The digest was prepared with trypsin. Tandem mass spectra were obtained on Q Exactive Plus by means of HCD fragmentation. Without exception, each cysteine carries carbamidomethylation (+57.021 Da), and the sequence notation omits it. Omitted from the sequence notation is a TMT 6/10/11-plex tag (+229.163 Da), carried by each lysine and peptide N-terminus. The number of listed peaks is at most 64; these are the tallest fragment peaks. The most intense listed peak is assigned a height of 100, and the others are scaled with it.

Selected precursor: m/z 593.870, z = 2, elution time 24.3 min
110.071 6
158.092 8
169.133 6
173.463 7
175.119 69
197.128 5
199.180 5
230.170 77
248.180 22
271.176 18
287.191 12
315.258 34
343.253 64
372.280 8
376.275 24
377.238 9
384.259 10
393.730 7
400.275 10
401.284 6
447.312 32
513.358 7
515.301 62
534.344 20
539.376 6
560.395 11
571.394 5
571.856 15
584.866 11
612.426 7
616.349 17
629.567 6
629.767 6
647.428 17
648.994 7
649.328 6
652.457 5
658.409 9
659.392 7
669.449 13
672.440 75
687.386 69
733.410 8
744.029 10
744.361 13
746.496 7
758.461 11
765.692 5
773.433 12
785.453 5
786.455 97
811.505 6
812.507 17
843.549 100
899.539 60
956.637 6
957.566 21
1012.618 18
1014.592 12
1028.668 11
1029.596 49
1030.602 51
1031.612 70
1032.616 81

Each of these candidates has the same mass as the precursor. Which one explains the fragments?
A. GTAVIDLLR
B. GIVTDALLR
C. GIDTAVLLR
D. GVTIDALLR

C, sequence GIDTAVLLR.

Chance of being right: 0.99
Peak annotations: 158.092 y1-NH3, 175.119 y1, 230.170 tag ion, 271.176 y2-NH3, 287.191 b1, 372.280 a2, 384.259 y3-NH3, 400.275 b2, 401.284 y3, 515.301 b3, 571.394 y5, 584.866 p-H2O++, 616.349 b4, 659.392 a5, 672.440 y6, 687.386 b5, 758.461 a6, 786.455 b6, 899.539 b7, 1012.618 b8